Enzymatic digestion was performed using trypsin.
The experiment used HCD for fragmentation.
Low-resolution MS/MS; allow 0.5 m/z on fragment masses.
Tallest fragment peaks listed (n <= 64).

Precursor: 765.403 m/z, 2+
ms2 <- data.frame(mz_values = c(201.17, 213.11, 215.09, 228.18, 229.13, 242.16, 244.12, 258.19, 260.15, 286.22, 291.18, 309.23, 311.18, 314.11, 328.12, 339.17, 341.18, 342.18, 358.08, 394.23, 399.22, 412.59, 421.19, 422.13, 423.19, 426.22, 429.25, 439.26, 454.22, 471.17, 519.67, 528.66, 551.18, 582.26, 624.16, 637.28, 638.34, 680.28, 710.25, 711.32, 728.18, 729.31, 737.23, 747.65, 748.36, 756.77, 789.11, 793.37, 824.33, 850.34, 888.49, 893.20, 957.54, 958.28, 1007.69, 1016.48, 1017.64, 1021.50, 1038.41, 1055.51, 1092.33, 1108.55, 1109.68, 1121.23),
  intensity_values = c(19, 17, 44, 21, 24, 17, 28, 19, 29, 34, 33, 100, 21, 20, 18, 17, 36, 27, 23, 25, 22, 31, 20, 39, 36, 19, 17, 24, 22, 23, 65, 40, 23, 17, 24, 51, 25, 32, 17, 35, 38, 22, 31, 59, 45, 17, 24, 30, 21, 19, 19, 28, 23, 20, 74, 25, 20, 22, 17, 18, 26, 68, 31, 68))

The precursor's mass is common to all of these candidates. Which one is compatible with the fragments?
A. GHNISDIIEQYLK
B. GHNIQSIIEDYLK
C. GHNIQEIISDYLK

A, peptide GHNISDIIEQYLK. Number of matched b and y ions: 14 for A, 8 for B and 7 for C.

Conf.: secure
Assignments:
* 242.16 = y2-H2O+
* 260.15 = y2+
* 394.23 = a4+
* 422.13 = b4+
* 551.18 = y4+
* 624.16 = b6+
* 680.28 = y5+
* 737.23 = b7+
* 793.37 = y6+
* 850.34 = b8+
* 888.49 = y7-H2O+
* 1021.50 = y8+
* 1108.55 = y9+
* 1109.68 = y9+ M+1